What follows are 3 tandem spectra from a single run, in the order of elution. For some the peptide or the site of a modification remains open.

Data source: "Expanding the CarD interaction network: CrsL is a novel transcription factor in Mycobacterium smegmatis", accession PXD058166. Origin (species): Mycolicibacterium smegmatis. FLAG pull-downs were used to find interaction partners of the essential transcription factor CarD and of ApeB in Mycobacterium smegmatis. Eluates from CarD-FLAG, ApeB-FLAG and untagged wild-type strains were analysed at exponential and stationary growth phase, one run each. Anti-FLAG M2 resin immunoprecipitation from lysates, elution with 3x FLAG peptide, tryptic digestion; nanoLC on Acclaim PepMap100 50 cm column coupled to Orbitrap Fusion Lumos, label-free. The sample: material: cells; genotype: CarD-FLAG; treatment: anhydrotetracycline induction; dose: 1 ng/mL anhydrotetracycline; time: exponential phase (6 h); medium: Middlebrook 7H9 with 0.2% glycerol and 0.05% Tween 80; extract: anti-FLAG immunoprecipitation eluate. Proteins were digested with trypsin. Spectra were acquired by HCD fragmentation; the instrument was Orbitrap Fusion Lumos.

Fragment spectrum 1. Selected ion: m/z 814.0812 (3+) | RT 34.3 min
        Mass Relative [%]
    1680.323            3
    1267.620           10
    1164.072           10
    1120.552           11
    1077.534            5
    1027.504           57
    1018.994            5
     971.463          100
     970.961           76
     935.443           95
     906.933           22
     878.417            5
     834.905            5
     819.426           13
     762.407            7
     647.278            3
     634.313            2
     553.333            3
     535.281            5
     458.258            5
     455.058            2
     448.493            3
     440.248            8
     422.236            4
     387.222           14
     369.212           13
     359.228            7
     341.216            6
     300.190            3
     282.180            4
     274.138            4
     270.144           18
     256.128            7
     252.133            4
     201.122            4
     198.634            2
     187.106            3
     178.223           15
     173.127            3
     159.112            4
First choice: ISSVLAGGSC(+57.02)R(+14.02)APSTYGGGLSVSSR - probable
Modifications: carbamidomethylation on C10 and methylation on R11; Precursor mass error: +1.7 ppm; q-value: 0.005
Peak identities: 159.112 (internal-SV-CO); 173.127 (a2); 187.106 (internal-SV); 201.122 (b2); 256.128 (internal-APS); 270.144 (b3-H2O); 274.138 (internal-SSV); 282.180 (internal-SVL-H2O); 300.190 (internal-SVL); 341.216 (internal-VLAG); 359.228 (a4); 369.212 (b4-H2O); 387.222 (b4); 535.281 (y5); 553.333 (b6-H2O); 634.313 (y13^2); 762.407 (y8); 819.426 (y9); 834.905 (y16^2); 878.417 (y17^2); 906.933 (y18^2); 935.443 (y19^2); 970.961 (y20^2); 971.463 (y20^2 13C); 1018.994 (y21-NH3^2); 1027.504 (y21^2); 1120.552 (y23^2); 1164.072 (y24^2); 1267.620 (y13)

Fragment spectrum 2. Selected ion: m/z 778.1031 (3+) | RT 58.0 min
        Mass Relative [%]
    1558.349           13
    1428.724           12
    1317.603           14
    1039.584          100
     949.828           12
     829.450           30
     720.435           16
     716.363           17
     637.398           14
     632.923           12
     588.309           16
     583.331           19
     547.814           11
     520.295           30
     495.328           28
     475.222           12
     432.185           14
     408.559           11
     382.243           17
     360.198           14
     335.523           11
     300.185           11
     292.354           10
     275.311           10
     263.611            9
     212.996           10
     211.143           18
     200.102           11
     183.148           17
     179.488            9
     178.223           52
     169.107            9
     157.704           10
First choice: (+26.02)-NKIIAATIENAQPILQIDNAR - probable
Modifications: an acetaldehyde adduct on the N-terminus; Precursor mass error: -1.5 ppm; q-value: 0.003
Peak identities: 183.148 (internal-PI-CO); 200.102 (internal-AQ); 211.143 (internal-PI); 360.198 (y3); 382.243 (b3); 475.222 (y4); 495.328 (b4); 520.295 (y9^2); 547.814 (b10^2); 583.331 (b11^2); 588.309 (y5); 637.398 (b6); 716.363 (y6); 720.435 (b7-H2O); 829.450 (y7); 1039.584 (y9)

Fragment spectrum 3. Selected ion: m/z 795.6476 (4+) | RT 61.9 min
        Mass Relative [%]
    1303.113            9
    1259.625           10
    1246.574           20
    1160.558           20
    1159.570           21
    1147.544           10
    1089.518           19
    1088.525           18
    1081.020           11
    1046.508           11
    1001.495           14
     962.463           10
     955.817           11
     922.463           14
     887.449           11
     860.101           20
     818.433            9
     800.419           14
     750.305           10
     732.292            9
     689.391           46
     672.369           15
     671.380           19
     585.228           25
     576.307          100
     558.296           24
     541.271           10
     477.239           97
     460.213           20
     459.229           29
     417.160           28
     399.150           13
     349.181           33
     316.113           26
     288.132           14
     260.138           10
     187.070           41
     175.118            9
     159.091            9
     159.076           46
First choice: DAETWFLSKTEELNKEVASNS(-18.01)ELVQSSR - uncertain / DAETWFLSKTEELNKEVASNSE(-18.01)LVQSSR - outside chance
Peak identities, assuming the first: 159.076 (a2); 159.091 (immonium W); 175.118 (y1); 187.070 (b2); 260.138 (internal-TW-CO); 288.132 (internal-TW); 316.113 (b3); 349.181 (y3); 399.150 (b4-H2O); 417.160 (b4); 459.229 (y4-H2O); 460.213 (y4-NH3); 477.239 (y4); 558.296 (y5-H2O); 576.307 (y5); 585.228 (b5-H2O); 671.380 (y6-H2O); 672.369 (y6-NH3); 689.391 (y6); 732.292 (b6-H2O); 750.305 (b6); 800.419 (y7-H2O); 818.433 (y7); 887.449 (y8); 1001.495 (y9); 1046.508 (b18^2); 1081.020 (b19-H2O^2); 1088.525 (y10); 1159.570 (y11)